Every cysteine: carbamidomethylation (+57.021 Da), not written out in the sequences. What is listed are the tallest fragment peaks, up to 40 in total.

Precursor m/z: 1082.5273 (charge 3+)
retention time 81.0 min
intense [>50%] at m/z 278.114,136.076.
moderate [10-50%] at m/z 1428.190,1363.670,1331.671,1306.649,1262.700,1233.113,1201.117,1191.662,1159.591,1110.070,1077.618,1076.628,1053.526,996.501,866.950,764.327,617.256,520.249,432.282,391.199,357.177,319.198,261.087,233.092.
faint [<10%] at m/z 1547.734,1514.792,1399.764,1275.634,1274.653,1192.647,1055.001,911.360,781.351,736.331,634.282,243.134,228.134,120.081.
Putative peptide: YNLENFM(ox)VINCVAFDHADPSIFTVLTAK 0.99
PTMs: oxidation on M7 | Intensity explained: 89% | Cleavages seen: 17 of 27 | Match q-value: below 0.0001 | Observed mass: 3244.560 Da | Order not shown by the fragments: Y1-N2, C11-V12, A13-F14, P19-V24, T26-K28
Annotated peaks: 319.198 y3, 432.282 y4, 1076.628 y10, 1191.662 y11, 1262.700 y12, 1399.764 y13, 1514.792 y14, 866.950 y16^2+, 996.501 y18^2+, 1053.526 y19^2+, 1110.070 y20^2+, 1159.591 y21^2+, 1233.113 y22^2+, 1306.649 y23^2+, 1363.670 y24^2+, 1428.190 y25^2+, 278.114 b2, 391.199 b3, 634.282 b5, 781.351 b6, 1201.117 y22-64^2+, 1274.653 y23-64^2+, 1331.671 y24-64^2+, 261.087 b2-17, 617.256 b5-17, 764.327 b6-17, 911.360 b7-17, 228.134 internal NL, 243.134 internal LE, 357.177 internal NLE, 120.081 immonium F, 136.076 immonium Y

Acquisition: Sample species: Scophthalmus maximus. Sample details: material: liver lipid droplets; time: 48 hours post-injection; treatment: PBS injection (control). The digesting enzyme was trypsin. The measurements used Q Exactive HF as the mass spectrometer and HCD for fragmentation.